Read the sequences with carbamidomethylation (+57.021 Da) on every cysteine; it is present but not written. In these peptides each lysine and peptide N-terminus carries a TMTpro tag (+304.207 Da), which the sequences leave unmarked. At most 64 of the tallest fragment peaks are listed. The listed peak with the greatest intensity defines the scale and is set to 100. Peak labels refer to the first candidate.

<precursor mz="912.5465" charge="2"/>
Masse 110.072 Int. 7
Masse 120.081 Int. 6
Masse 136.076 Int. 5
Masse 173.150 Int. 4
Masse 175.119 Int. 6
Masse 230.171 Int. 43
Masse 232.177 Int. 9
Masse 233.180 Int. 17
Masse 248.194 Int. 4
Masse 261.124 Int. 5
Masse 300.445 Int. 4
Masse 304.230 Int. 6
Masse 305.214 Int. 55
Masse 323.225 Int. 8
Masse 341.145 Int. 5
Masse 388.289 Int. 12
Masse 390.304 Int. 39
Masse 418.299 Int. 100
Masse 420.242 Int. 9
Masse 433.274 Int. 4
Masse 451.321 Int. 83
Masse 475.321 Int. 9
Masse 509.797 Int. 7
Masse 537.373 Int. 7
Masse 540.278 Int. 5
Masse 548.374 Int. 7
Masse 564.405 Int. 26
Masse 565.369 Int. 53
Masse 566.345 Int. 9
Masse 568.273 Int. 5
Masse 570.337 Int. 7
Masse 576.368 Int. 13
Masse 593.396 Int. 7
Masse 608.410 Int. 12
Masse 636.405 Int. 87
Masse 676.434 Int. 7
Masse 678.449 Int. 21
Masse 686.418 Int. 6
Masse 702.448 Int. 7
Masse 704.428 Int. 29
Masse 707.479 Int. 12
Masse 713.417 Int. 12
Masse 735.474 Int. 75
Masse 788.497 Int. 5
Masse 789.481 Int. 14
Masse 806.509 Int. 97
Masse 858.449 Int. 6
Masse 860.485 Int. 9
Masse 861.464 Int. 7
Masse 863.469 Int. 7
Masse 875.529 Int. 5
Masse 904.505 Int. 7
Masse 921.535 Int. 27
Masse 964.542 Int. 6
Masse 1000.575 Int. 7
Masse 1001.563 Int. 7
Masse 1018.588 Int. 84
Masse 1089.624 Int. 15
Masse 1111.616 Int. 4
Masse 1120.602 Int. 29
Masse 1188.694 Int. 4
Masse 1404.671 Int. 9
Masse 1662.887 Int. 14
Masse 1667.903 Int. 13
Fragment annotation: 418.299 (b1+), 806.509 (b5+), 636.405 (b3+), 1018.588 (y6+), 451.321 (y1+), 735.474 (b4+), 305.214 (tag ion), 565.369 (b2+), 390.304 (a1+), 921.535 (y5+), 564.405 (y2+), 678.449 (y3+), 1089.624 (y7+), 789.481 (y4-H2O+), 707.479 (a4+), 608.410 (a3+), 1000.575 (b7-NH3+), 509.797 (y6++), 537.373 (a2+), 904.505 (y5-NH3+), 1001.563 (y6-NH3+), 120.081 (immonium F), 341.145 (internal-PNQ(+0.98)), 568.273 (internal-PNQ(+0.98)NL), 788.497 (b5-H2O+), 1188.694 (y8+)
Proposed peptides:
1. LFAVAPNQ(+0.98)NLK, 0.80
2. LFAVAPN(+0.98)QNLK, 0.15
The peaks do not settle the modification site.
Protein match: Collagen alpha-2(VI) chain (COL6A2, P12110); Residues: 187-197; Taxon: Homo sapiens

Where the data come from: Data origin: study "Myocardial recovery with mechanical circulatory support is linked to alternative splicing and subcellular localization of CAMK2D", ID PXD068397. The sample was taken from Homo sapiens. Digestion: trypsin. Tandem mass spectra were obtained on Q Exactive HF-X. Fragment m/z values are singly charged equivalents where a charge could be assigned, and as recorded otherwise.